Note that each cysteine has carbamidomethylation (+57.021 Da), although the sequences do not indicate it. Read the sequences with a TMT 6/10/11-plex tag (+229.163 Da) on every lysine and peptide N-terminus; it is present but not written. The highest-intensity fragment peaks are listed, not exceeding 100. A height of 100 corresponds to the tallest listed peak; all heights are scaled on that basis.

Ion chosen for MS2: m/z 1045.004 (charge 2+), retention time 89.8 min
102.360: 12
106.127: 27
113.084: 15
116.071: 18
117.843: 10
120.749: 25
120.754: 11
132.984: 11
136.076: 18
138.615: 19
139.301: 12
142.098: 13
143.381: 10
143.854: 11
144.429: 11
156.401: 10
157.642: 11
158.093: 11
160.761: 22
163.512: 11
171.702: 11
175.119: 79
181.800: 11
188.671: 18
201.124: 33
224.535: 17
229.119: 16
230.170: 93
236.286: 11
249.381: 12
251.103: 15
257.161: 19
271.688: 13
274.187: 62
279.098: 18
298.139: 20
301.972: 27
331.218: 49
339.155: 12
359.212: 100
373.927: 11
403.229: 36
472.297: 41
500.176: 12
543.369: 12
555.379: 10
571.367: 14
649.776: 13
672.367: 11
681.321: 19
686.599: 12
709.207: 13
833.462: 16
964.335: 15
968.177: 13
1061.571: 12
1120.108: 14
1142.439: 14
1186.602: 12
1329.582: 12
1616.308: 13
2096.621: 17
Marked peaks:
| m/z | ion |
|---|---|
| 175.119 | y1 +R |
| 274.187 | y2 +V |
| 403.229 | y3 +E |
| 681.321 | y5 +YD |
| 359.212 | b1 +E |
| 472.297 | b2 +L |
| 571.367 | b3 +V |
| 833.462 | b5 +FD |
| 1061.571 | b7 +ID |
| 158.093 | y1-NH3 |
| 257.161 | y2-NH3 |
| 331.218 | a1 |
| 543.369 | a3 |
| 136.076 | imm(Y) |
| 230.170 | tag ion |
Suggested sequence: ELVFDIDMTDYDEVR
Reliability: 0.99
Mods: only the fixed ones
Cleavages seen: 9 of 14
Protein: DNA primase small subunit (Prim1, Q24317)
Precursor neutral mass: 2087.993 Da
Order not fixed by the main ion series: F4-D5, I6-D7, M8-D10, Y11-D12

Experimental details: Organism(s): Drosophila melanogaster. The sample: material: whole embryos; time: 3-5 h after egg laying (post-MZT); extract: iPOND streptavidin pull-down of EdU-labelled nascent chromatin; multiplexed conditions: EdU pulse and thymidine chase replicates. Protease for the digest: trypsin. For these spectra the fragmentation method was HCD.